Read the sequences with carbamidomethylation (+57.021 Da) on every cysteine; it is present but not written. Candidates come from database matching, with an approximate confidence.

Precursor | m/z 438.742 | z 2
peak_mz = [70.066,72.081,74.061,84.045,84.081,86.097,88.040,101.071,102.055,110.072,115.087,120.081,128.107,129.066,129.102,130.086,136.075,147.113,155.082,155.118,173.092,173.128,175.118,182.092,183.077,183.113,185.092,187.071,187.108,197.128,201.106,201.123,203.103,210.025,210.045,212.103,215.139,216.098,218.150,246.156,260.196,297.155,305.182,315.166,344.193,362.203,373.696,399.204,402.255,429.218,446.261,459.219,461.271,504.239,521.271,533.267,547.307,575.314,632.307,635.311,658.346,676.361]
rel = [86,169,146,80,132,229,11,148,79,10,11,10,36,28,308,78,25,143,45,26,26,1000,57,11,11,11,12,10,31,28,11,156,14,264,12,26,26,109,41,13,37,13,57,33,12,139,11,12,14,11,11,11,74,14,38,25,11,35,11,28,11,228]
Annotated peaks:
immonium V 72.081
a1 74.061
immonium K-NH3 84.081
y1-H2O 129.102
y1-NH3 130.086
y1 147.113
y4-NH3 2+ 173.092
a2 173.128
b2-H2O 183.113
b2 201.123
internal-TN 216.098
y2 218.150
internal-VTN-H2O 297.155
y3 305.182
internal-VTN 315.166
y4-H2O 344.193
y4 362.203
y5 461.271
y6 575.314
y7-H2O 658.346
y7 676.361
Plausible peptides:
1. TVTNVGSAK | 99%
Modified residues: none
Elemental formula: C36H65N11O14
From protein: Cucumisin (LOC100793805, K7M592)
Location: 656-664
Species: Glycine max
Residues whose order the peaks leave open: T1-V2

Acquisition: Source organism: Glycine max. Recorded for this sample: material: leaf; setting: growth chamber, vermiculite; time: 28 days after planting. Proteins were digested with trypsin. Mass spectrometer: Q Exactive HF.